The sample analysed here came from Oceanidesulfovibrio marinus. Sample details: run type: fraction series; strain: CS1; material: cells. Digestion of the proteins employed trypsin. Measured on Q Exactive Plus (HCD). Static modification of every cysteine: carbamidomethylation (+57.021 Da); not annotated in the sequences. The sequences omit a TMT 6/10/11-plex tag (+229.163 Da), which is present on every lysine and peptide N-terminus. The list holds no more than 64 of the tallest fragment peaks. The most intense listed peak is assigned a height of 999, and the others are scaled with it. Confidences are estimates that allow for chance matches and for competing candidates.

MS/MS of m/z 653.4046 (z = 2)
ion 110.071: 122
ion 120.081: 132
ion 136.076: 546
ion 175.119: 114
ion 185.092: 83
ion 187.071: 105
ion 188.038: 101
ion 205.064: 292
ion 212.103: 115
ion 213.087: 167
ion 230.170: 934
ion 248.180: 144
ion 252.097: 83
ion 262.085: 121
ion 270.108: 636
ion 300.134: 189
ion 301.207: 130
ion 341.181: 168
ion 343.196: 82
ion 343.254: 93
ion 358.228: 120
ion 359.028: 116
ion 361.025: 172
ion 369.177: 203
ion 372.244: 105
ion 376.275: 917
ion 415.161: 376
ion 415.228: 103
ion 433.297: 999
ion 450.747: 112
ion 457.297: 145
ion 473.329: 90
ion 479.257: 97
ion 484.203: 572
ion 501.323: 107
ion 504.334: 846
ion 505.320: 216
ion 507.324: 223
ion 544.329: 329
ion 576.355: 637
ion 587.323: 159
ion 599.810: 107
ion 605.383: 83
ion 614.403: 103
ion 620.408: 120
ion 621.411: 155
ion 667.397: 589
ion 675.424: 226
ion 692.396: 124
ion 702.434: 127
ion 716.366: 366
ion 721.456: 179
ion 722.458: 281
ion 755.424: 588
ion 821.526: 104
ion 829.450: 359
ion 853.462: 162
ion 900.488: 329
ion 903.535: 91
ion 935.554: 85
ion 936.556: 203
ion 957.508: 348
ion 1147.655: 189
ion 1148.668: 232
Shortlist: {"GTLICGVK": "55%", "something unlisted": "45%"}
Observed mass: 1304.795 Da
Matched peaks:
ion	m/z
y1	376.275
y4	692.396
b3	501.323
b4	614.403
a3	473.329
tag ion	230.170